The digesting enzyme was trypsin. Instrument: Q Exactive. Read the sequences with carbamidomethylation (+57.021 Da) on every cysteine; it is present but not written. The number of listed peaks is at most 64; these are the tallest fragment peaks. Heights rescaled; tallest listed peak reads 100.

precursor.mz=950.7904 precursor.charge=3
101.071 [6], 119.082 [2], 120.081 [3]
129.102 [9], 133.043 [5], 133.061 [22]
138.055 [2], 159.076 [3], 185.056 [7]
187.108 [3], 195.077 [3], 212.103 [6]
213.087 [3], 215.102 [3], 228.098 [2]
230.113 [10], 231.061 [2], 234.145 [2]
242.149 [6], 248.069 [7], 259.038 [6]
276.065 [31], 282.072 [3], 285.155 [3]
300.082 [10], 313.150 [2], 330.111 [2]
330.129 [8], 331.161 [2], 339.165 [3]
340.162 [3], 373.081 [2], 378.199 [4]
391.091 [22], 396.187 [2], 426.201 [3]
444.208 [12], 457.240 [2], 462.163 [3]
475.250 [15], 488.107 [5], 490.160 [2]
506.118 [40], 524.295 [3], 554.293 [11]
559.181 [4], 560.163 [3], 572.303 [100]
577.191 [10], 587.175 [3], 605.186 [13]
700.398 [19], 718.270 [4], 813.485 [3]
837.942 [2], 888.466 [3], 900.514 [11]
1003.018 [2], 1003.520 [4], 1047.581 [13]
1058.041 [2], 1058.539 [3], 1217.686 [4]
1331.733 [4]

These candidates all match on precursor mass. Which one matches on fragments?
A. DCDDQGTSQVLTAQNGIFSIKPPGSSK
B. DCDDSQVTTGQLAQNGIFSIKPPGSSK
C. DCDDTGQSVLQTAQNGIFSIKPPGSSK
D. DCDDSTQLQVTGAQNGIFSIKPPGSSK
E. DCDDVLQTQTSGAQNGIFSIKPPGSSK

Candidate E.

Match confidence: 0.99
Peak assignments: 234.15 -> y2 +SK; 378.20 -> y4 +GS; 475.25 -> y5 +P; 572.30 -> y6 +P; 700.40 -> y7 +K; 813.49 -> y8 +I; 900.51 -> y9 +S; 1047.58 -> y10 +F; 524.30 -> y10^2; 1217.69 -> y12 +GI; 1331.73 -> y13 +N; 837.94 -> y17^2; 888.47 -> y18^2 +T; 1003.02 -> y20^2 +TQ; 276.07 -> b2 +DC; 391.09 -> b3 +D; 506.12 -> b4 +D; 605.19 -> b5 +V; 718.27 -> b6 +L; 129.10 -> y1-18; 457.24 -> y5-18; 554.29 -> y6-18; 1058.04 -> y21-18^2; 1058.54 -> y21-17^2; 373.08 -> b3-18; 488.11 -> b4-18; 587.18 -> b5-18; 248.07 -> a2; 577.19 -> a5; 187.11 -> int. DV-28; 212.10 -> int. QT-18; 215.10 -> int. DV; 230.11 -> int. QT; 231.06 -> int. DD; 242.15 -> int. LQ; 285.16 -> int. NGI; 313.15 -> int. TQT-18; 330.13 -> int. DDV; 331.16 -> int. TQT; 339.17 -> int. PPGS; 426.20 -> int. PPGSS; 490.16 -> int. CDDV; 101.07 -> Q immonium; 120.08 -> F immonium; 133.04 -> C(cam) immonium; 1003.52 -> y20^2 isotope